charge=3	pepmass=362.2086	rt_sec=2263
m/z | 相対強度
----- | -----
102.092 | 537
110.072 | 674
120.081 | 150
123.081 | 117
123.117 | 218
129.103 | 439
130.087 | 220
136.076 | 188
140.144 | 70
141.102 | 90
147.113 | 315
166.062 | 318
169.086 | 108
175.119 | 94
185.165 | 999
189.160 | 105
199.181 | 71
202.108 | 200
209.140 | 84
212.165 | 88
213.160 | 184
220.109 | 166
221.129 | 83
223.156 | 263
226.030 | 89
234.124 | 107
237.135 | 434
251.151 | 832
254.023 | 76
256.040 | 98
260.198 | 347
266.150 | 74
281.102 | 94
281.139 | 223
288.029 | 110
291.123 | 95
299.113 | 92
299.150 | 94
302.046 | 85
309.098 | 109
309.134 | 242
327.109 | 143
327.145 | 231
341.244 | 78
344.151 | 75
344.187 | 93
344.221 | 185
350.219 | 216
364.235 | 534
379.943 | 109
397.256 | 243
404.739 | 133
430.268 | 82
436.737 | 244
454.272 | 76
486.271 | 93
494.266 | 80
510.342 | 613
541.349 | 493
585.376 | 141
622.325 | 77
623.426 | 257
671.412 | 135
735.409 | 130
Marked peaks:
- 147.113: y1
- 260.198: y2
- 494.266: y4
- 622.325: y5
- 735.409: y6
- 436.737: y7²⁺
- 486.271: y8²⁺
- 213.160: b2
- 350.219: b3
- 129.103: y1-H2O
- 130.087: y1-NH3
- 430.268: y4-CH4SO
- 671.412: y6-CH4SO
- 404.739: y7-CH4SO²⁺
- 454.272: y8-CH4SO²⁺
- 185.165: a2
- 110.072: Imm-H
Proposed peptides:
* LVHIQSM[+15.9949]LK (0.90)
Mods: oxidation on M7; Calculated monoisotopic mass: 1083.6111 Da; Share of listed intensity explained: 33%; Backbone bonds with an ion: 7 of 8; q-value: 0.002; Source protein: DENN domain-containing protein 2B (DENND2B, P78524); Location: 668-676; Precursor neutral mass: 1083.604 Da; Order not fixed by the main ion series: S6-M7

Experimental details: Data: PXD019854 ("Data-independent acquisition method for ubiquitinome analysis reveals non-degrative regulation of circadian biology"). The sample analysed here came from Homo sapiens. Experimental condition: strain: U2OS; material: cells; treatment: MG132 (proteasome inhibitor); dose: 10 µM; time: 4 h; medium: DMEM with 10% fetal bovine serum; extract: diGly (K-ε-GG) antibody enrichment; fraction: pool P1. Proteins were proteolysed with trypsin. Precursors were fragmented using HCD; instrument: Q Exactive.